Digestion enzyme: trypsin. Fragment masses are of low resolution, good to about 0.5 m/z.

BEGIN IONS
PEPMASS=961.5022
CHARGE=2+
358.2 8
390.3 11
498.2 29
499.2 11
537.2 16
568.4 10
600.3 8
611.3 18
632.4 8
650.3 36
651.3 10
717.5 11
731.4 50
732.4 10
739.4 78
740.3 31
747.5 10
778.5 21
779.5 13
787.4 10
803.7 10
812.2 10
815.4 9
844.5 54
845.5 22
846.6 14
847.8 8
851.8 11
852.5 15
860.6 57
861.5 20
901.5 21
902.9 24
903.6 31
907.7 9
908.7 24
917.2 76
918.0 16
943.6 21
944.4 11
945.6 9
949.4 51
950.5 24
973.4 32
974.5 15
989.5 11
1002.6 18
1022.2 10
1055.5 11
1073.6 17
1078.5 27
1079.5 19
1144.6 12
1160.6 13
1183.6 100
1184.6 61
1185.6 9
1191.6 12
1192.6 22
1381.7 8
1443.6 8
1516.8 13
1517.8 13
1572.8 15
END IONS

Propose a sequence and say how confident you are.
* YNKPEVLEPIPYEFIA (0.99)

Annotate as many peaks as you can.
[(739.4, "y6"), (852.5, "y7"), (949.4, "y8"), (1078.5, "y9"), (1191.6, "y10"), (1516.8, "y13"), (632.4, "b5"), (731.4, "b6"), (844.5, "b7"), (973.4, "b8"), (1183.6, "b10"), (1443.6, "b12"), (1572.8, "b13"), (860.6, "b14++"), (917.2, "b15++"), (732.4, "b6 iso1"), (740.3, "y6 iso1"), (845.5, "b7 iso1"), (950.5, "y8 iso1"), (974.5, "b8 iso1"), (1079.5, "y9 iso1"), (1184.6, "b10 iso1"), (1517.8, "y13 iso1")]